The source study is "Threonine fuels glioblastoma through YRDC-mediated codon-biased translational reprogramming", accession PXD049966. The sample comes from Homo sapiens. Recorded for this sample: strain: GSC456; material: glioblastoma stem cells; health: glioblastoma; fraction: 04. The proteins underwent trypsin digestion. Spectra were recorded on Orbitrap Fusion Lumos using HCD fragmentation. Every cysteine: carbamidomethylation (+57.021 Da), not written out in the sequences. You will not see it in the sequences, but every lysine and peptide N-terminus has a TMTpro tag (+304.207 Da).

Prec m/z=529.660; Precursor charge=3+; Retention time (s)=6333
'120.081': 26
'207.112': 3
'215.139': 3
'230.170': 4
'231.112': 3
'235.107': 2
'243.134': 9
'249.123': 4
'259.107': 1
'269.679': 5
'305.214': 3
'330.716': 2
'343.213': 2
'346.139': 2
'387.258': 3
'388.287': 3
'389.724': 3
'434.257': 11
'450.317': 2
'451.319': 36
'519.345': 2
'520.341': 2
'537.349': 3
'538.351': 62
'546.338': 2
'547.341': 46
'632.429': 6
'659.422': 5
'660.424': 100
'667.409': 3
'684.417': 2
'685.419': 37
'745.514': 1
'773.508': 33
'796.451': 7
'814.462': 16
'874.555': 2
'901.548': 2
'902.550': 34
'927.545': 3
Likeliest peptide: ELIIEFSK
Est. probability: 99%
Lower-ranked matches: none
Mods: only the fixed ones | Chemical formula: C62[13C]14H125N11[15N]4O20 | Calculated monoisotopic mass: 1585.9576 Da | Share of listed intensity explained: 92% | Source protein: Epidermal growth factor receptor (EGFR, P00533) | Location: 963-970 | Taxon: Homo sapiens | Order taken from the database: none
Explained peaks: 451.32 [y1 +K]; 538.35 [y2 +S]; 269.68 [y2^2]; 685.42 [y3 +F]; 343.21 [y3^2]; 814.46 [y4 +E]; 927.55 [y5 +I]; 434.26 [b1 +E]; 547.34 [b2 +L]; 660.42 [b3 +I]; 773.51 [b4 +I]; 902.55 [b5 +E]; 520.34 [y2-H2O]; 667.41 [y3-H2O]; 796.45 [y4-H2O]; 519.35 [a2]; 632.43 [a3]; 745.51 [a4]; 874.56 [a5]; 207.11 [int FS-CO]; 215.14 [int IE-CO]; 235.11 [int FS]; 243.13 [int IE]; 120.08 [imm(F)]; 305.21 [tag ion]